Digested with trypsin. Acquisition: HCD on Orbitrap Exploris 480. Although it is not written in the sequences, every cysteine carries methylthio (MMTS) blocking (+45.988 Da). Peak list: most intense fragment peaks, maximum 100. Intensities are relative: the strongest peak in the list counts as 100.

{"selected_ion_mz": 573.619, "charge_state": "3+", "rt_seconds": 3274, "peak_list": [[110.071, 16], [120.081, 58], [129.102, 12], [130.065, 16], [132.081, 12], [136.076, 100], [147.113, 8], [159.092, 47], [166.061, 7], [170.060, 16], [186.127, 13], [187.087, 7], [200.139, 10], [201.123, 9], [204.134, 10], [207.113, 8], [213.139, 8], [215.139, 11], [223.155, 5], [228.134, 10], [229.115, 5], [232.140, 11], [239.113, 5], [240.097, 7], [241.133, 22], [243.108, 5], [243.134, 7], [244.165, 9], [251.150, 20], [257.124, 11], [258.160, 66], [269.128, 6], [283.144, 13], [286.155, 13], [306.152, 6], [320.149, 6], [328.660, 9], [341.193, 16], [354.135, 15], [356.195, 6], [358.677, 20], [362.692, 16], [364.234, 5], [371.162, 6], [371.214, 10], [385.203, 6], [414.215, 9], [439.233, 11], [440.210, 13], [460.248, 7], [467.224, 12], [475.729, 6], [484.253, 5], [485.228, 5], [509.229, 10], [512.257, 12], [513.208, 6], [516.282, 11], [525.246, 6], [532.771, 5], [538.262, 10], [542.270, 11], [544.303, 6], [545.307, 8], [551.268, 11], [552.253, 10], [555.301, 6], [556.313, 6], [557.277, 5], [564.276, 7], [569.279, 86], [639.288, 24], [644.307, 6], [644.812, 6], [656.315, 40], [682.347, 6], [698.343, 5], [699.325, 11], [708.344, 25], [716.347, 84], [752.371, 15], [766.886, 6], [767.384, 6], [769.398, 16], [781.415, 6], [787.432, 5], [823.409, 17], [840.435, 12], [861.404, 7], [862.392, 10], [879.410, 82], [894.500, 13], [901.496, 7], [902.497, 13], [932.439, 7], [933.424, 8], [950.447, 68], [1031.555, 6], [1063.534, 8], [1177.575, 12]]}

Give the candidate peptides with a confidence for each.
WVQQNIAYFGGNHGK (0.99)

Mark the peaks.
immonium H	110.07
immonium F	120.08
y1-H2O+	129.10
immonium Y	136.08
y1+	147.11
immonium W	159.09
internal VQ-CO	200.14
y2+	204.13
internal VQ	228.13
internal QN	243.11
internal QQ	257.12
a2+	258.16
b2+	286.16
y3+	341.19
internal VQQ	356.20
y7++	358.68
b3+	414.22
y8++	440.21
y9++	475.73
internal QQNI	484.25
y5+	512.26
b4-NH3+	525.25
b4+	542.27
y6-NH3+	552.25
y6+	569.28
b5-NH3+	639.29
y12-NH3++	644.81
b5+	656.32
y7-NH3+	699.33
y7+	716.35
b6-NH3+	752.37
y14++	766.89
y14++ M+1	767.38
b6+	769.40
b7-NH3+	823.41
b7+	840.44
y8-NH3+	862.39
y8+	879.41
y9-NH3+	933.42
y9+	950.45
y10+	1063.53
y11+	1177.58

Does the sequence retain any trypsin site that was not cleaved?
No, none.

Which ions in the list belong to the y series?
y1, y2, y3, y5, y6, y7, y8, y9, y10, y11 and y14.

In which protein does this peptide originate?
Pyrethroid hydrolase Ces2a (Ces2a, Q8K3R0), residues 206 to 220; the same sequence is also encoded elsewhere (other genes: 2).

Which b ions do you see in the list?
b2, b3, b4, b5, b6 and b7.